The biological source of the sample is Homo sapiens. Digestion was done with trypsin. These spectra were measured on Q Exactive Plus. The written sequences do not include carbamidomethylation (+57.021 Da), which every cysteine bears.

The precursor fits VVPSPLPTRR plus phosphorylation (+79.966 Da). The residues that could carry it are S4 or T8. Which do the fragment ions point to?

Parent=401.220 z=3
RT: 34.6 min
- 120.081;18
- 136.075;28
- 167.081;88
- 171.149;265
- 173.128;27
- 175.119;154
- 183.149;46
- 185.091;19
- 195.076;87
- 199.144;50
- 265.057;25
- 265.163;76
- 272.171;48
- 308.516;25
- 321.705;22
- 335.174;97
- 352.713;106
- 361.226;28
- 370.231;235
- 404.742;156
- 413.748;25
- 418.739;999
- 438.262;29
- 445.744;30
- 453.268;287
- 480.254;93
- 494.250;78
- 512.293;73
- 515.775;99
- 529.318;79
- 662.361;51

What is seen for y(4)^2 at 265.163, y(6)^2 at 370.231 and y(4) at 529.318 fits S4 and does not fit T8. site: S4 | peptide: VVPS[+79.9663]PLPTRR.

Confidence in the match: 99%
Annotation:
- 175.119: y(1)
- 529.318: y(4)
- 265.163: y(4)^2
- 321.705: y(5)^2
- 370.231: y(6)^2
- 335.174: y(8)^3
- 199.144: b(2)
- 512.293: y(4)-NH3
- 361.226: y(6)-H2O^2
- 404.742: y(7)-H3PO4^2
- 453.268: y(8)-H3PO4^2
- 171.149: a(2)
- 265.057: int(PS[+79.9663])